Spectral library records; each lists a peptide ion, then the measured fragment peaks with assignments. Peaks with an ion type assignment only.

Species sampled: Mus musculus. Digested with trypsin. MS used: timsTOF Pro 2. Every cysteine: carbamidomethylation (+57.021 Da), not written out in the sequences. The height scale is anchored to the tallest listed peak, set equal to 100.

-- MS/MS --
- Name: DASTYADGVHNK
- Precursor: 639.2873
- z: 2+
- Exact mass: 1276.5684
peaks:
903.428 100 = y8
740.366 96 = y7
1091.510 72 = y10
669.330 41 = y6
1004.476 32 = y9
630.281 26 = prec-H2O++
357.138 22 = b4-H2O
520.203 20 = b5-H2O
554.304 13 = y5
538.208 12 = b5
1162.544 11 = y11
1017.422 8 = b10
723.336 8 = y7-NH3
1074.495 5 = y10-NH3
537.751 5 = y10-NH3++
722.364 4 = y7-H2O
885.418 4 = y8-H2O
261.151 4 = y2
493.735 4 = y9-H2O++
252.107 4 = int. HN
880.363 3 = b9
987.459 3 = y9-NH3
375.154 3 = b4
781.301 3 = b8
P(correct): 99%